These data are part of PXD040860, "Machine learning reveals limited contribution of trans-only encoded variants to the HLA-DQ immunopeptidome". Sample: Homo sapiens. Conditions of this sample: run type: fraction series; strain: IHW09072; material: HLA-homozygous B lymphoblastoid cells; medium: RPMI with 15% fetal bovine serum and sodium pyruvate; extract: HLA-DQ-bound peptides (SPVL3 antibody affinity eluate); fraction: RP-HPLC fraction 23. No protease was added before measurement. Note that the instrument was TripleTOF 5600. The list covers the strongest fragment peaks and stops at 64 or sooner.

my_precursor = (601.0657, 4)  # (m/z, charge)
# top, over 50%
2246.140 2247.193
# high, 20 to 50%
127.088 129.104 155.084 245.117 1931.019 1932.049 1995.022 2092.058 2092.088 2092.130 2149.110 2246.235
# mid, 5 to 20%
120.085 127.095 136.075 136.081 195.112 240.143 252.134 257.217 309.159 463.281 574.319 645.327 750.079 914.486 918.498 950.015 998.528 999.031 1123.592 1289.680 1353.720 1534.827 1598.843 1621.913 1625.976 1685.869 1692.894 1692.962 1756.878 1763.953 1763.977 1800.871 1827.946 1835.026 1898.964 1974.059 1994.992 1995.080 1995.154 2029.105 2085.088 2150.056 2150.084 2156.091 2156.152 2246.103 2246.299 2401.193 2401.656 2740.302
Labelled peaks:
mz,ion
245.117,y2
1598.843,y13
1685.869,y14
1827.946,y16
914.486,y16 2+
1898.964,y17
950.015,y17 2+
998.528,y18 2+
2150.084,y20
2247.193,y21
155.084,b2
252.134,b3
309.159,b4
645.327,b8
1763.953,y16-CH4SO
1932.049,y18-CH4SO
2029.105,y19-CH4SO
127.088,a2
999.031,y18 2+ iso1
Peptide: GPPGPPAAASPFHRM(ox)TSRLVLPE
Posterior probability: 0.90
PTMs: oxidation on M15
Calculated mass: 2400.2372 Da
Mass error: -1.5 ppm
Backbone bonds with an ion: 10 of 22
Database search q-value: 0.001
Protein match: Inter-alpha-trypsin inhibitor heavy chain H4 (ITIH4, Q3T052)
Protein's organism: Bos taurus
Observed mass: 2400.234 Da
Residues whose order the peaks leave open: G1-P2, P11-L21, P22-E23